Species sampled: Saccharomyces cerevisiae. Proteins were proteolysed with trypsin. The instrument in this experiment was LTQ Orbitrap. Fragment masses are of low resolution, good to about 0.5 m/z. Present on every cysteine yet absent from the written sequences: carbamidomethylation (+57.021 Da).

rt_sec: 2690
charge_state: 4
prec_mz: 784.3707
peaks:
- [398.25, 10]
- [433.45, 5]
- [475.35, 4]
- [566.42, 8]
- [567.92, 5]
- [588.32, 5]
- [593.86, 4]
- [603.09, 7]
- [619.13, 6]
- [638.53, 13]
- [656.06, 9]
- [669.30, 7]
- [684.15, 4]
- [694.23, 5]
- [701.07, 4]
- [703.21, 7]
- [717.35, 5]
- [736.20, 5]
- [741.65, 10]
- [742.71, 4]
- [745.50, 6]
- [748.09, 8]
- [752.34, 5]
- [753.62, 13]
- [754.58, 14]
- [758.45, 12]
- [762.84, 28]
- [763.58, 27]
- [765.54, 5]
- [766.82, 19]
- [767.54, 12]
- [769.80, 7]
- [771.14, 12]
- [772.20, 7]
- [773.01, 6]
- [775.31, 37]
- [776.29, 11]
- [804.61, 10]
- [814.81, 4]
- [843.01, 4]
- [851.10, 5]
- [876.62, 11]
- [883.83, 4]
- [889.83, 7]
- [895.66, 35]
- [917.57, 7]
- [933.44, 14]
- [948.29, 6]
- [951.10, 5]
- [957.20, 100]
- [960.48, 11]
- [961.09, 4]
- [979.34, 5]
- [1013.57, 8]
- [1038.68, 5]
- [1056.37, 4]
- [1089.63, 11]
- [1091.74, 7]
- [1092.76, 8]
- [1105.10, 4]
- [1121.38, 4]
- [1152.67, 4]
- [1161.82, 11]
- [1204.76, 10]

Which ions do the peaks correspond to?
566.42 = y4, 398.25 = y6(2+) +TK, 957.20 = y16(2+), 638.53 = y16(3+), 1013.57 = y17(2+) +L, 876.62 = y23(3+), 895.66 = y24(3+) +G, 933.44 = y25(3+) +I, 804.61 = y21(3+) or b16(2+)

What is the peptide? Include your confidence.
1. EHAIGTDGLSQLPDSSTERDDDTKPFFR - 0.99

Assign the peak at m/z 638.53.
It is y16(3+) at m/z 638.53: the last 16 residues (PDSSTERDDDTKPFFR), charge 3+.

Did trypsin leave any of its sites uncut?
n = 1; after R19.

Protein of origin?
Tubulin gamma chain (TUB4, P53378), residues 28 to 55.